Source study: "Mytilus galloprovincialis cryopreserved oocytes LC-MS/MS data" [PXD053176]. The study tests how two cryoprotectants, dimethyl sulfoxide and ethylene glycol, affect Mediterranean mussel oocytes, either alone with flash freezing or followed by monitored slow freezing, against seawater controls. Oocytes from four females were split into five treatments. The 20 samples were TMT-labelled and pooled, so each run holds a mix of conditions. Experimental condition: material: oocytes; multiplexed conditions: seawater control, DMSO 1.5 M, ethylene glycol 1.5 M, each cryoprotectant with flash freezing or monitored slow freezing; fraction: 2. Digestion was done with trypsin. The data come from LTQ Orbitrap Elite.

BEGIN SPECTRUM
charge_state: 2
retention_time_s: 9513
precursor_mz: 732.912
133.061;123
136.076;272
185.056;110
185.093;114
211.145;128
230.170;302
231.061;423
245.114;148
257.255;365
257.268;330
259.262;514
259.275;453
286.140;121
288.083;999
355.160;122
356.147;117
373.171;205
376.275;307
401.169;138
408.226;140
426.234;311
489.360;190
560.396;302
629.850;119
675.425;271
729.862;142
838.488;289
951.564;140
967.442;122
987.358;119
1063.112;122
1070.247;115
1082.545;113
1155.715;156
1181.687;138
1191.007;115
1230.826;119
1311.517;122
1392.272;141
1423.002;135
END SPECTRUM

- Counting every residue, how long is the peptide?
  It contains 11 residues.

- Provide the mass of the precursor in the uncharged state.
  1463.809 Da, found by subtracting 1.00728 from the m/z and multiplying the difference by 2.

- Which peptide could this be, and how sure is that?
  #1 DDGLLLYDAIK[TMT6plex] - almost certain

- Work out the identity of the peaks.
  136.076: imm. Y
230.170: whole tag
231.061: b2
286.140: int DGL
288.083: b3
373.171: a4
376.275: y1
401.169: b4
489.360: y2
560.396: y3
675.425: y4
838.488: y5
951.564: y6

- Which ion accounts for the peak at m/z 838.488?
  m/z 838.488 = y5; the last 5 residues (YDAIK), charge 1+.